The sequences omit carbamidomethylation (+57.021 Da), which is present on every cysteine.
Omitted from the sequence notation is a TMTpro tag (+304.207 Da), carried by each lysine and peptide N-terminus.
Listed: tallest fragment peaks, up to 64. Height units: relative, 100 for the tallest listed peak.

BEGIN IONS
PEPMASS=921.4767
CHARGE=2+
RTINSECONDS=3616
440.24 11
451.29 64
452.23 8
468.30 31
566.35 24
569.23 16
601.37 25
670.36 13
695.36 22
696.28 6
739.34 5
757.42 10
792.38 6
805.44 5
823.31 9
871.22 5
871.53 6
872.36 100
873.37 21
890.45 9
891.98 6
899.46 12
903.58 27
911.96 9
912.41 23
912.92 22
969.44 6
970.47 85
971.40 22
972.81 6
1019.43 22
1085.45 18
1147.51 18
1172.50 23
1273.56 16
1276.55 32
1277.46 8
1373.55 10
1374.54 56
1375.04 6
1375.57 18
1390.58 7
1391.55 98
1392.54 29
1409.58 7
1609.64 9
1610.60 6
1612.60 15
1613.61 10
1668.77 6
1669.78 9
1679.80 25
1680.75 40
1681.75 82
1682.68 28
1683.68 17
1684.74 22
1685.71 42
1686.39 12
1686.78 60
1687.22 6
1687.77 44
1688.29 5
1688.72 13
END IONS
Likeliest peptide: YTTSDFQEDK - 99%
Modifications: only the fixed ones; Molecular formula: C69[13C]14H126N14[15N]4O28; Theoretical neutral mass: 1840.9340 Da; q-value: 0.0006; Source protein: VWFA domain-containing protein (LOC715292, F6Q2F7); Residues: 582-591; Neutral mass: 1840.939 Da
Peaks accounted for:
- 872.36: b5
- 1391.55: b9
- 970.47: y5
- 451.29: y1
- 1374.54: y9
- 1276.55: b8
- 468.30: b1
- 1392.54: b9 isotope
- 566.35: y2
- 1172.50: y7
- 912.41: precursor-H2O^2
- 971.40: y5 isotope
- 1019.43: b6
- 695.36: y3
- 873.37: b5 isotope
- 1085.45: y6
- 1147.51: b7
- 1273.56: y8
- 569.23: b2
- 670.36: b3
- 440.24: a1
- 1373.55: b9-H2O
- 757.42: b4
- 823.31: y4
- 1277.46: b8 isotope
- 452.23: y1 isotope
- 696.28: y3 isotope
- 805.44: y4-H2O
- 739.34: b4-H2O

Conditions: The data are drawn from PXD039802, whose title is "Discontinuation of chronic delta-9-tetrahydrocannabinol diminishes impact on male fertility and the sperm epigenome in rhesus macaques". Sample origin: Macaca mulatta. The proteins had been digested by trypsin. Acquired on Orbitrap Fusion. Fragment tolerance: 0.5 m/z.